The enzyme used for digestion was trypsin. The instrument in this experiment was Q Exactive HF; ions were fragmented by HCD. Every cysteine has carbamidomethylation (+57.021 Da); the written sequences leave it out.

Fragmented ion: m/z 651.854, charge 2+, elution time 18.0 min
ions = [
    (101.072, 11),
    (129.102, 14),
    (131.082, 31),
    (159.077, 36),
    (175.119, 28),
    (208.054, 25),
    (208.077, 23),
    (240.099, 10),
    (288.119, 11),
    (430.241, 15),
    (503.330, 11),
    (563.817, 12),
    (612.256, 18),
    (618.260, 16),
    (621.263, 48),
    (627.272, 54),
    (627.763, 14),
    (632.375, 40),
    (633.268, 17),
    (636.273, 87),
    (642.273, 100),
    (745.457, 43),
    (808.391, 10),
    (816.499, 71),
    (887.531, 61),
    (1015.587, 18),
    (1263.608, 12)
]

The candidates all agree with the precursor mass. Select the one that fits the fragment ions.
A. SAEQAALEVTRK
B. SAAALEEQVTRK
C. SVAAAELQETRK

Option A, SAEQAALEVTRK. Matched b and y ions by option: 8 for A, 2 for B and 0 for C.

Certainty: very high
Interpreted peaks: y7 (816.499), y8 (887.531), y6 (745.457), y5 (632.375), b2 (159.077), a2 (131.082), y9 (1015.587), y1-H2O (129.102), y10-H2O++ (563.817), imm(Q) (101.072), b3 (288.119), y4 (503.330)